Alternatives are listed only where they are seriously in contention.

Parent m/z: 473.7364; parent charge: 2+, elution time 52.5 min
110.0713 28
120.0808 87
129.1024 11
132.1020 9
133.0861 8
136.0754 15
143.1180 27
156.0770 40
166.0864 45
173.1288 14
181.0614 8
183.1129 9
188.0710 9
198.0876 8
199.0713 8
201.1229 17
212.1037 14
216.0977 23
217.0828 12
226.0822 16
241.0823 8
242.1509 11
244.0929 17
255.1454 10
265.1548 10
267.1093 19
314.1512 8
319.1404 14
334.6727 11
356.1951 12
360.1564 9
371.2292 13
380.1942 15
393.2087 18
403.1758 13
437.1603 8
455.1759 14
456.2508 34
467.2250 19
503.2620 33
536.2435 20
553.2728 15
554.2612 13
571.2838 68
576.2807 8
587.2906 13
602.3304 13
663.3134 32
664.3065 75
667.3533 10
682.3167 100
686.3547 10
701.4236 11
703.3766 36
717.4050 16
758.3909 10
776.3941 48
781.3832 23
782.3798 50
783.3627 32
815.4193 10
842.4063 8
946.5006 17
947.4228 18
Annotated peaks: 110.0713 = immonium H; 120.0808 = immonium F; 166.0864 = y(1); 265.1548 = y(2); 267.1093 = b(2); 380.1942 = b(3); 467.2250 = b(4); 536.2435 = b(5)-18; 554.2612 = b(5); 664.3065 = b(6)-18; 682.3167 = b(6); 781.3832 = b(7)
Best match: HEISSQVF 99%
Mods: none | Formula: C42H63N11O14 | Calculated mass: 945.4556 Da | Mass error: +2.8 ppm | Explained intensity: 33% | Bond coverage: 6 of 7 | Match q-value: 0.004 | Protein match: Sushi, von Willebrand factor type A, EGF and pentraxin domain-containing protein 1 (SVEP1, Q4LDE5) | Protein positions: 1187-1194 | Observed mass: 945.458 Da | Order taken from the database: H1-E2

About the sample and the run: In terms of species, the sample is from Homo sapiens. Sample details: material: primary tumor tissue (large intestine); clinical group: colorectal adenocarcinoma; extract: HLA class I peptides (W6/32 immunoprecipitation). The peptides were not produced by a protease digestion step. The experiment used Orbitrap Ascend as its mass spectrometer.